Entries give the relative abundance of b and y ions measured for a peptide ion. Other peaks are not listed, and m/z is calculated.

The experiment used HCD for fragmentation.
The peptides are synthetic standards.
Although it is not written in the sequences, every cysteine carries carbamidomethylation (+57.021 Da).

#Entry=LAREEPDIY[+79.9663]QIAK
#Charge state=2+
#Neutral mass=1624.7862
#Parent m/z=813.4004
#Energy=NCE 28
| mz | Intensity | label |
| ---: | ---: | ---: |
| 648.287 | 100.0 | b10++ |
| 599.315 | 88.0 | b5+ |
| 218.150 | 83.0 | y2+ |
| 1295.567 | 78.0 | b10+ |
| 1027.486 | 75.0 | y8+ |
| 1408.651 | 75.0 | b11+ |
| 1479.688 | 69.0 | b12+ |
| 811.394 | 65.0 | b7+ |
| 924.479 | 55.0 | b8+ |
| 147.113 | 45.0 | y1+ |
| 584.258 | 44.0 | b9++ |
| 1167.508 | 31.0 | b9+ |
| 331.234 | 30.0 | y3+ |
| 721.340 | 28.0 | y11++ |
| 815.406 | 28.0 | y6+ |
| 704.829 | 23.0 | b11++ |
| 702.322 | 21.0 | y5+ |
| 470.272 | 19.0 | b4+ |
| 341.230 | 18.0 | b3+ |
| 740.348 | 9.0 | b12++ |
| 1156.529 | 6.0 | y9+ |
END

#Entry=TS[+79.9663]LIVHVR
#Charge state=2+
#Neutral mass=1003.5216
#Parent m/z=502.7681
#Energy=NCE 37
| mz | Intensity | label |
| ---: | ---: | ---: |
| 510.315 | 100.0 | y4+ |
| 623.399 | 60.0 | y5+ |
| 411.246 | 53.0 | y3+ |
| 175.119 | 34.0 | y1+ |
| 274.187 | 17.0 | y2+ |
| 312.203 | 6.0 | y5++ |
| 736.483 | 6.0 | y6+ |
| 255.661 | 5.0 | y4++ |
| 269.053 | 2.0 | b2+ |
END

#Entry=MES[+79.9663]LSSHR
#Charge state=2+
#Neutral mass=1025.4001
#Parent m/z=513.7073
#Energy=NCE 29
| mz | Intensity | label |
| ---: | ---: | ---: |
| 486.242 | 100.0 | y4+ |
| 399.210 | 58.0 | y3+ |
| 261.090 | 56.0 | b2+ |
| 766.324 | 53.0 | y6+ |
| 599.326 | 49.0 | y5+ |
| 175.119 | 23.0 | y1+ |
| 428.089 | 15.0 | b3+ |
| 312.178 | 11.0 | y2+ |
| 383.666 | 11.0 | y6++ |
| 448.187 | 10.0 | y7++ |
| 895.367 | 10.0 | y7+ |
END

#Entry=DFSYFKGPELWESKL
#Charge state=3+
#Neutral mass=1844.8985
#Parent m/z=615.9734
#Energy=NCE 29
| mz | Intensity | label |
| ---: | ---: | ---: |
| 792.409 | 100.0 | y13++ |
| 263.103 | 35.1 | b2+ |
| 667.361 | 28.1 | y11++ |
| 748.893 | 22.8 | y12++ |
| 347.229 | 19.3 | y3+ |
| 1058.552 | 19.3 | y9+ |
| 593.827 | 17.5 | y10++ |
| 662.351 | 17.5 | y5+ |
| 476.271 | 10.5 | y4+ |
| 132.102 | 8.8 | y1+ |
| 260.197 | 8.8 | y2+ |
| 350.135 | 8.8 | b3+ |
| 775.435 | 7.0 | y6+ |
| 331.679 | 3.5 | y5++ |
| 1071.478 | 3.5 | b9+ |
| 1186.647 | 3.5 | y10+ |
END

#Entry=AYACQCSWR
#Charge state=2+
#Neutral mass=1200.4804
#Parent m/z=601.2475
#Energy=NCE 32
| mz | Intensity | label |
| ---: | ---: | ---: |
| 967.387 | 100.0 | y7+ |
| 896.350 | 55.0 | y6+ |
| 235.108 | 53.0 | b2+ |
| 736.320 | 44.0 | y5+ |
| 608.261 | 32.0 | y4+ |
| 448.679 | 20.0 | y6++ |
| 448.230 | 15.0 | y3+ |
| 175.119 | 13.0 | y1+ |
| 306.145 | 10.0 | b3+ |
| 361.198 | 7.0 | y2+ |
| 484.197 | 5.0 | y7++ |
| 565.729 | 4.0 | y8++ |
| 1130.451 | 2.0 | y8+ |
| 466.175 | 1.0 | b4+ |
END

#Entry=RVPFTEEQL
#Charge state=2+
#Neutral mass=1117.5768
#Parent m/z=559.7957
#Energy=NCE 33
| mz | Intensity | label |
| ---: | ---: | ---: |
| 730.388 | 100.0 | b6+ |
| 859.431 | 78.0 | b7+ |
| 500.298 | 35.0 | b4+ |
| 256.177 | 34.0 | b2+ |
| 601.346 | 32.0 | b5+ |
| 987.489 | 32.0 | b8+ |
| 132.102 | 30.0 | y1+ |
| 260.160 | 11.0 | y2+ |
| 863.415 | 3.0 | y7+ |
| 430.219 | 2.0 | b7++ |
END

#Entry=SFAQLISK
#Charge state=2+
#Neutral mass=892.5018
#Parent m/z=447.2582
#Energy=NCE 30
| mz | Intensity | label |
| ---: | ---: | ---: |
| 659.409 | 100.0 | y6+ |
| 235.108 | 27.0 | b2+ |
| 234.145 | 19.0 | y2+ |
| 460.313 | 15.0 | y4+ |
| 588.372 | 15.0 | y5+ |
| 347.229 | 13.0 | y3+ |
| 147.113 | 6.0 | y1+ |
| 806.477 | 4.0 | y7+ |
| 306.145 | 3.0 | b3+ |
| 403.742 | 3.0 | y7++ |
| 434.203 | 2.0 | b4+ |
| 547.287 | 2.0 | b5+ |
END

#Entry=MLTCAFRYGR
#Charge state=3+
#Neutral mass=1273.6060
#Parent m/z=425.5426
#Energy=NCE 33
| mz | Intensity | label |
| ---: | ---: | ---: |
| 515.748 | 100.0 | y8++ |
| 572.290 | 65.0 | y9++ |
| 175.119 | 38.0 | y1+ |
| 245.132 | 23.0 | b2+ |
| 465.224 | 15.0 | y7++ |
| 385.209 | 7.0 | y6++ |
| 395.204 | 7.0 | y3+ |
| 232.140 | 4.0 | y2+ |
| 349.690 | 4.0 | y5++ |
| 698.373 | 2.0 | y5+ |
| 769.410 | 2.0 | y6+ |
END